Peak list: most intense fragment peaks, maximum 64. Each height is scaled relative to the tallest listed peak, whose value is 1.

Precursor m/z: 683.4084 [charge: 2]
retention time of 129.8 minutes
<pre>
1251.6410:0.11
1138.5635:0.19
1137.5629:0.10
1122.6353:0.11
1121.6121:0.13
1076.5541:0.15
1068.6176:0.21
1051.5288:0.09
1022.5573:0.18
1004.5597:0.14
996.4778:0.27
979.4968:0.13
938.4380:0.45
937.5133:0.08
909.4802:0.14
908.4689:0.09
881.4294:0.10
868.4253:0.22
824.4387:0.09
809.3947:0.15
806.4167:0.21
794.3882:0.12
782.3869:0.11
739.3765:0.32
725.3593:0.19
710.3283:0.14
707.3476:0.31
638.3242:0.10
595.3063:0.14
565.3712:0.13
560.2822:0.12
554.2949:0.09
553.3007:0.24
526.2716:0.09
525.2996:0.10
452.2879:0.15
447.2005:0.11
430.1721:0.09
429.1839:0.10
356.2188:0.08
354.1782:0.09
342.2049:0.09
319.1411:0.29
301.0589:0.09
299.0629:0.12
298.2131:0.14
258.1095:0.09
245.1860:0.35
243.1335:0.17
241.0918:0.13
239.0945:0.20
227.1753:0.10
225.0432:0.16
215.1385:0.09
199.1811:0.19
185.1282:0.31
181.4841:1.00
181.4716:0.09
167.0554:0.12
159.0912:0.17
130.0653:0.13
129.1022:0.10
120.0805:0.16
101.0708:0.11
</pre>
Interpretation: IAIPGLAGAGNSVLL
Confidence: fairly confident
Other contenders: n/a
Mods: none | Chemical formula: C62H108N16O18 | Theoretical neutral mass: 1364.8028 Da | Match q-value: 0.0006 | Species: Homo sapiens | Neutral mass: 1364.802 Da | Cleavage: one end was not made by the enzyme | Order not shown by the fragments: I1-A2, P4-G5, A7-S12
Marked peaks:
- y2+, 245.19
- y12+, 1068.62
- b2+, 185.13
- b3+, 298.21
- b5+, 452.29
- b6+, 565.37
- b12+, 1022.56
- y2-H2O+, 227.18
- b12-H2O+, 1004.56

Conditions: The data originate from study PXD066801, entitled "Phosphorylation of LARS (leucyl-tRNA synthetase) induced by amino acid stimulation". The sample derives from Homo sapiens. The sample: strain: HEK293T; material: cells; genotype: overexpression of FLAG-tagged LARS; extract: anti-FLAG affinity purification, in-gel digest of LARS band. The peptides come from proteins digested with trypsin. The peptides were measured on Orbitrap Eclipse.